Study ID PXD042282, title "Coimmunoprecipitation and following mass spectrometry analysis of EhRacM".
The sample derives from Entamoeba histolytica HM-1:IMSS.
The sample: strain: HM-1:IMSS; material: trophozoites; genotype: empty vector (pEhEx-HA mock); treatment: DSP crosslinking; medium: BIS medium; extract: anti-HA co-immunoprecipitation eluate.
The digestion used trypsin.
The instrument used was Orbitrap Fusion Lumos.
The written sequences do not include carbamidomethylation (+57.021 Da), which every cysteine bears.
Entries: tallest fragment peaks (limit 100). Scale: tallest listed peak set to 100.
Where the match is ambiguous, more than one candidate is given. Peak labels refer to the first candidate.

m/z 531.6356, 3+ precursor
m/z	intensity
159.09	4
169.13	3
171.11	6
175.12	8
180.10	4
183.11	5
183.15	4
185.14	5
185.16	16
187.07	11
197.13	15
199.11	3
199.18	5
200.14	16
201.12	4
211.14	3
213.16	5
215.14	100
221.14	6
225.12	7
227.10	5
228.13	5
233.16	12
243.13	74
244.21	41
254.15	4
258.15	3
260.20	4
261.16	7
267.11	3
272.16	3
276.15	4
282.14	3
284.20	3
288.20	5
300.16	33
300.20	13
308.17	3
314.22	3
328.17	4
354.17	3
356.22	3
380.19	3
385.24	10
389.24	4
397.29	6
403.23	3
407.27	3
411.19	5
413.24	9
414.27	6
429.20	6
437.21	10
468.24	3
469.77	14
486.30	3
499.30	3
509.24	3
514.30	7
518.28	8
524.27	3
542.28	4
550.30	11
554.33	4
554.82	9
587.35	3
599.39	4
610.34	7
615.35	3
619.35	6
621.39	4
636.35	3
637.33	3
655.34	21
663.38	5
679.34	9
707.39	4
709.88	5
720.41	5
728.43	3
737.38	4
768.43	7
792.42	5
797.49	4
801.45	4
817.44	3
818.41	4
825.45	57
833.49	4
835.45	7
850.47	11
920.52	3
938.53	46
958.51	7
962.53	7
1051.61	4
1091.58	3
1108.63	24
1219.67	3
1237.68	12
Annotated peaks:
  276.15 y2
  389.24 y3
  518.28 y4
  655.34 y5
  328.17 y5++
  768.43 y6
  825.45 y7
  938.53 y8
  469.77 y8++
  1051.61 y9
  1108.63 y10
  554.82 y10++
  1237.68 y11
  619.35 y11++
  243.13 b2
  356.22 b3
  542.28 b5
  258.15 y2-H2O
  637.33 y5-H2O
  920.52 y8-H2O
  1219.67 y11-H2O
  610.34 y11-H2O++
  225.12 b2-H2O
  524.27 b5-H2O
  215.14 a2
  171.11 internal GI
  187.07 internal EG
  267.11 internal HE
  282.14 internal IEG-H2O
  284.20 internal GII
  300.16 internal IEG
  308.17 internal GIH
  380.19 internal IHE
  413.24 internal IEGI
  429.20 internal EIEG
  437.21 internal GIHE
  509.24 internal HELE
Match: IEIEGIIGIHELEK
Posterior probability: 0.99
Mods: none
Precursor mass error: +1.8 ppm
Explained intensity: 58%
Backbone bonds with an ion: 11 of 13
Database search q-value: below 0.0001
From protein: Phosphoinositide phosphatase, putative (EHI_141860, C4LW32)
Protein positions: 53-66
Organism: Entamoeba histolytica
Observed mass: 1591.885 Da